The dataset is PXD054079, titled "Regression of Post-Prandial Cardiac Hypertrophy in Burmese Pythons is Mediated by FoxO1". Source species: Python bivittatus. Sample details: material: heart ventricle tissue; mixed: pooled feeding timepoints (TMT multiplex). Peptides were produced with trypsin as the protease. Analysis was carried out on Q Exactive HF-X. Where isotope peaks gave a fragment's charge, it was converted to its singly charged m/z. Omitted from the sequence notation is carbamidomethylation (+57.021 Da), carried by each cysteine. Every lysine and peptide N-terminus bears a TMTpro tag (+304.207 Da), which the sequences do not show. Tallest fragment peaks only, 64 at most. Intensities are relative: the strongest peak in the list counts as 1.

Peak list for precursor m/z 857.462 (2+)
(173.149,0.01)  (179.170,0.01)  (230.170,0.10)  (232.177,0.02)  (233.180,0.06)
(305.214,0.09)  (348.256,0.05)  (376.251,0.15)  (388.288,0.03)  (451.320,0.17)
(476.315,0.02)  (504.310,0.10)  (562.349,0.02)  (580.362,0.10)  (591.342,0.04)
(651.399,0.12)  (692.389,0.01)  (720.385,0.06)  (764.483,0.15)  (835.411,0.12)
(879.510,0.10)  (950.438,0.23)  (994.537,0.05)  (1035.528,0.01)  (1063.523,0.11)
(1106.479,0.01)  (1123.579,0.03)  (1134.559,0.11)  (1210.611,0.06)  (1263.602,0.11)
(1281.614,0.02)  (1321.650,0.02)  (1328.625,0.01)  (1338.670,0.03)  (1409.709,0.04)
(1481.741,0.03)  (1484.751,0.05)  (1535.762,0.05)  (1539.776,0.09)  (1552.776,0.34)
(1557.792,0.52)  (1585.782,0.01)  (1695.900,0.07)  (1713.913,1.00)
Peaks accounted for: 305.214 [whole tag] | 348.256 [a1] | 376.251 [b1] | 451.320 [y1] | 476.315 [a2] | 504.310 [b2] | 562.349 [y2-H2O] | 580.362 [y2] | 591.342 [b3] | 651.399 [y3] | 692.389 [a4] | 720.385 [b4] | 764.483 [y4] | 835.411 [b5] | 879.510 [y5] | 950.438 [b6] | 994.537 [y6] | 1035.528 [a7] | 1063.523 [b7] | 1123.579 [y7] | 1134.559 [b8] | 1210.611 [y8] | 1263.602 [b9] | 1321.650 [y9-NH3] | 1338.670 [y9] | 1713.913 [prec]
Peptide call: AQSEDDLAEK (prob. 0.99)
Modifications: only the fixed ones | Elemental formula: C60[13C]14H122N14[15N]4O27 | Calculated mass: 1712.9078 Da | Backbone bonds with an ion: 9 of 9 | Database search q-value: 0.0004 | Organism: Python bivittatus | Stretches of unproven order: none